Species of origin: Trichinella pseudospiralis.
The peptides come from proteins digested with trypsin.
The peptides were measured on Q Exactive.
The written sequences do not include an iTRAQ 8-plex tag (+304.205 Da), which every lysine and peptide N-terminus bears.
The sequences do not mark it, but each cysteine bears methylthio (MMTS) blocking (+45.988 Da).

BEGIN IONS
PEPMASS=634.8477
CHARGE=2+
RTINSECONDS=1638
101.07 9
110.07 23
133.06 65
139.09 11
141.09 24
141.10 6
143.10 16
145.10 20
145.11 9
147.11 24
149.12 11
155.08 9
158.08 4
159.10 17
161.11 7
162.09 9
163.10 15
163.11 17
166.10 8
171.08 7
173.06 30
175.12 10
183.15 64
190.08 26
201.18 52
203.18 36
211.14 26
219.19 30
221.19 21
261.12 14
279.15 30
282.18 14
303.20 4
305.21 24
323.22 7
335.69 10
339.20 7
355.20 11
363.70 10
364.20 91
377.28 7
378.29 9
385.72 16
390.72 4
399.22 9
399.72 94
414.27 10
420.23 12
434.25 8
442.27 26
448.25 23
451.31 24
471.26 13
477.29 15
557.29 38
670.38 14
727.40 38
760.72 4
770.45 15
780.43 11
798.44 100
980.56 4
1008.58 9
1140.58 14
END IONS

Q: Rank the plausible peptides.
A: HDLGAPIAGN 99%

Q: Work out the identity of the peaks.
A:
- y1, 133.06
- y2, 190.08
- y3, 261.12
- y5, 471.26
- b1, 442.27
- b2, 557.29
- b3, 670.38
- b4, 727.40
- b5, 798.44
- b5^2, 399.72
- b6^2, 448.25
- b7, 1008.58
- y2-NH3, 173.06
- b5-H2O, 780.43
- b5-H2O^2, 390.72
- a1, 414.27
- API internal, 282.18
- LGAP internal, 339.20
- imm. H, 110.07

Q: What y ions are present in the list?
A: y1, y2, y3 and y5.